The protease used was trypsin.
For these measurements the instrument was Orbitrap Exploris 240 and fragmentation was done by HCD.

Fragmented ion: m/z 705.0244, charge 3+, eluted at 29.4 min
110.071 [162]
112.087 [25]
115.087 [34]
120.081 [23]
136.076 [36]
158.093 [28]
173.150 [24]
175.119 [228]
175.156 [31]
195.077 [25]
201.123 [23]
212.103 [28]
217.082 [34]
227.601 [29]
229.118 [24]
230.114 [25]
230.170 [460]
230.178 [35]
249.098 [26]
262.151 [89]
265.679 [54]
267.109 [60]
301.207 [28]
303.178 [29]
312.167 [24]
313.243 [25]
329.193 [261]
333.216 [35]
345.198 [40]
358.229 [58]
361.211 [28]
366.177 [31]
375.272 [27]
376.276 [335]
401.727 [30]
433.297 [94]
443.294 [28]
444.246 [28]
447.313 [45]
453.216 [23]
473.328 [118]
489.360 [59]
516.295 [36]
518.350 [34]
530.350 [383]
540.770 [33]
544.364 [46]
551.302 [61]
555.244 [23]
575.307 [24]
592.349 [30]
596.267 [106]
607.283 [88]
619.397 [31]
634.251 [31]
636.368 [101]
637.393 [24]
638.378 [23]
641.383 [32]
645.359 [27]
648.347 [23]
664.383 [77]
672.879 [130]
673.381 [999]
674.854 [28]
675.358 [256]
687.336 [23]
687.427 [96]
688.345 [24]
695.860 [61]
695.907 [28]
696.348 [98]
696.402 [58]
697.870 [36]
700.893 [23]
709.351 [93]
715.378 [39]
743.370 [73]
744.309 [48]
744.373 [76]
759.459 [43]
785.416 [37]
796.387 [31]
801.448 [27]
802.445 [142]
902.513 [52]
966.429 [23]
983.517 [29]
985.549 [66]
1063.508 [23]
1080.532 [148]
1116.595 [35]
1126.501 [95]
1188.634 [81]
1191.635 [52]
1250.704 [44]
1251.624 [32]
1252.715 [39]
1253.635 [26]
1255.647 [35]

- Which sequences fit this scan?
  HEVTEISNTDVETQPGK[+229.1629] (confident)

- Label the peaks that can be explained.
  376.276 = y1; 433.297 = y2; 530.350 = y3; 265.679 = y3(2+); 759.459 = y5; 267.109 = b2; 366.177 = b3; 596.267 = b5; 709.351 = b6; 796.387 = b7; 1126.501 = b10; 641.383 = y4-NH3; 249.098 = b2-H2O; 555.244 = b10-NH3(2+); 110.071 = immonium H; 230.170 = whole tag

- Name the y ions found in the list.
  y1, y2, y3 and y5.